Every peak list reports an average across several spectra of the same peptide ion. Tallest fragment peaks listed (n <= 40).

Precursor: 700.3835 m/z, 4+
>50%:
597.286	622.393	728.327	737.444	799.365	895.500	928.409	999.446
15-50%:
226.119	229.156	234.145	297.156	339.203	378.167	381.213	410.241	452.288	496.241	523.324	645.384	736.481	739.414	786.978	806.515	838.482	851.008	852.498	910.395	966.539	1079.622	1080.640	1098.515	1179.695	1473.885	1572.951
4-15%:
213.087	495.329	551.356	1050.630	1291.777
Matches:
  APQILVLAPTRELAVQVAEAMTDFSK [0.99]
Modifications: none
Calculated monoisotopic mass: 2797.5048 Da
Protein's organism: Escherichia coli
Labelled peaks: 928.409 = y8, 799.365 = y7, 999.446 = y9, 737.444 = b14++, 728.327 = y6, 597.286 = y5, 622.393 = b6, 523.324 = b5, 381.213 = y3, 1098.515 = y10, 410.241 = b4, 226.119 = internal-PQ, 806.515 = b8, 339.203 = internal-PQI, 496.241 = y4, 786.978 = b15++, 234.145 = y2, 645.384 = b12++, 910.395 = y8-H2O, 851.008 = b16++, 297.156 = b3, 452.288 = internal-PQIL, 1473.885 = b14, 1572.951 = b15, 551.356 = internal-PQILV, 495.329 = a5

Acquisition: The sample derives from Escherichia coli. Which fragmentation method? HCD.